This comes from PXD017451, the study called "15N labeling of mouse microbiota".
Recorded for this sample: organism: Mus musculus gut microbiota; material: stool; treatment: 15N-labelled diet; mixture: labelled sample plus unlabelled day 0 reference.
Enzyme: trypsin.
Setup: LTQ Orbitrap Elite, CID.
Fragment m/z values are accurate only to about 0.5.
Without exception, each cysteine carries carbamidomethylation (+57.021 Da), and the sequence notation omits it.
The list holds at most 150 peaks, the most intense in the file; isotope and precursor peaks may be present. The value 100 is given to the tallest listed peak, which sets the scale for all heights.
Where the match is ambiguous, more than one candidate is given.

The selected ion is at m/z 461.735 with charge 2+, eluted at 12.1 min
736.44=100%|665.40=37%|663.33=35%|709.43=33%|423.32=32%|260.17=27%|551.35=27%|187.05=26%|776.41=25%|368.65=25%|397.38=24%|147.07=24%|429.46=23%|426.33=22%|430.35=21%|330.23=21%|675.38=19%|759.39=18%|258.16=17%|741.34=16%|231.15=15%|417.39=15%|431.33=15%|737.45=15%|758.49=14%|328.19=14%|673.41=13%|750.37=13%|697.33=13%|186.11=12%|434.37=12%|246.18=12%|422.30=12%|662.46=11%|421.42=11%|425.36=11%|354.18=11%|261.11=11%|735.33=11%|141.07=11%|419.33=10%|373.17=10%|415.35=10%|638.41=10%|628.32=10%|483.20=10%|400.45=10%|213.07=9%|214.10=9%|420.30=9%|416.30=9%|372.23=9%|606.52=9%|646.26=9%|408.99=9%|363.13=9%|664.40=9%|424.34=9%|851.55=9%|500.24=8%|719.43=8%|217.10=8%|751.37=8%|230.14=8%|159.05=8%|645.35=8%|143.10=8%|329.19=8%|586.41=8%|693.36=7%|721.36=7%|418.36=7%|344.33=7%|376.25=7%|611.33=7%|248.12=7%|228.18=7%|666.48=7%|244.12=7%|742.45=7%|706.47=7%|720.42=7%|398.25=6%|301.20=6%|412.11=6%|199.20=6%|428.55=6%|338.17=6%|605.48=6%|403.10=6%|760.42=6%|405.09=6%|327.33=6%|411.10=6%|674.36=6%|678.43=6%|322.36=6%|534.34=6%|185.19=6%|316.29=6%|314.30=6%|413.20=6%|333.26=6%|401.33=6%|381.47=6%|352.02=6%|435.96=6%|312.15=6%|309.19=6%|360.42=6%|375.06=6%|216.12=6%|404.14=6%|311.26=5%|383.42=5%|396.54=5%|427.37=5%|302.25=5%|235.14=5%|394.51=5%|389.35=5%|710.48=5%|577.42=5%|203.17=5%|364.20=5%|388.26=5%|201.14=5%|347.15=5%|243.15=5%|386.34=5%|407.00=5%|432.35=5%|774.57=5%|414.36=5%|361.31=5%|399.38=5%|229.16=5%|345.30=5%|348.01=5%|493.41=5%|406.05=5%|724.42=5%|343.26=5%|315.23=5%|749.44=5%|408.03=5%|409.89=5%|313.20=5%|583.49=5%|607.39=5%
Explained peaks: 147.07 y1 | 260.17 y2 | 423.32 y3 | 551.35 y4 | 665.40 y5 | 736.44 y6 | 851.55 y7 | 426.33 y7^2+ | 187.05 b2 | 258.16 b3 | 372.23 b4 | 500.24 b5 | 663.33 b6 | 776.41 b7 | 534.34 y4-NH3 | 719.43 y6-NH3 | 354.18 b4-H2O | 483.20 b5-NH3 | 645.35 b6-H2O | 646.26 b6-NH3 | 759.39 b7-NH3 | 230.14 a3 | 424.34 y3 isotope | 664.40 b6 isotope | 666.48 y5 isotope | 737.45 y6 isotope | 760.42 b7-NH3 isotope
Peptide candidates: {"ADANQYLK": "99%"}
Molecular formula: C40H63N11O14; Theoretical neutral mass: 921.4556 Da; Explained intensity: 34%; Bonds covered: 7 of 7; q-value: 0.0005